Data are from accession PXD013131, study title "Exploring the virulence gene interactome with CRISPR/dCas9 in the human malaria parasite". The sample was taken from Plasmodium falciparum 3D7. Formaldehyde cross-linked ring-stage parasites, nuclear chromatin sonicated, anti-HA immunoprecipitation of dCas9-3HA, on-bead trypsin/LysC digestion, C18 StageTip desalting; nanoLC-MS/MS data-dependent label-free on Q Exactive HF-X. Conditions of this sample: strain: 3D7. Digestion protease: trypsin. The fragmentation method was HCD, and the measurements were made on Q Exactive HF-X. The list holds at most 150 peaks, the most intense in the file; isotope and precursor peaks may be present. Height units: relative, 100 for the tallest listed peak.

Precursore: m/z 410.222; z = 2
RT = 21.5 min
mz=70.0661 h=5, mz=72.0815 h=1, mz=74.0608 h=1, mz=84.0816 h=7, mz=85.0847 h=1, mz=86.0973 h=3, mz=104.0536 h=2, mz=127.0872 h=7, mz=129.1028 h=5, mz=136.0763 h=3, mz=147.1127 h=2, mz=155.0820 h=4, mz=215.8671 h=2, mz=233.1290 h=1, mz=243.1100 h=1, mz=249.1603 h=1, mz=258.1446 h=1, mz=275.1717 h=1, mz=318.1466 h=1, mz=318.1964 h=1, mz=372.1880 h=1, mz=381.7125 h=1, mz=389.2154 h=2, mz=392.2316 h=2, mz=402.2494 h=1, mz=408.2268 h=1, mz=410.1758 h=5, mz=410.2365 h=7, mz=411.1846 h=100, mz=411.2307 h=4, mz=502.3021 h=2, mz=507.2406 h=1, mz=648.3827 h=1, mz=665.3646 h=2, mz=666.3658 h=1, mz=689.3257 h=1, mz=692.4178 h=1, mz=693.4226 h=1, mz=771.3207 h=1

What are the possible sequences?
GPYINQK
Certainty: 0.99
Other candidates: n/a

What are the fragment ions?
immonium P 70.07, immonium K-17 84.08, immonium K-17 13C 85.08, immonium L/I 86.10, a2 127.09, y1-18 129.10, immonium Y 136.08, y1 147.11, b2 155.08, internal NQ 243.11, y2-17 258.14, y2 275.17, b3 318.15, y3-17 372.19, y6(2+) 381.71, y3 389.22, y4 502.30, y5 665.36, y5 13C 666.37

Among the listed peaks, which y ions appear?
y1, y2, y3, y4, y5 and y6.

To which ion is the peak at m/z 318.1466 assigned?
The peak at m/z 318.1466 belongs to b3, i.e. the first 3 residues (GPY), charge 1+.

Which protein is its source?
Serine/arginine-rich splicing factor 12 (PF3D7_0503300, Q8I468), residues 2 to 8.

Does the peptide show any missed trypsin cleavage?
None were missed.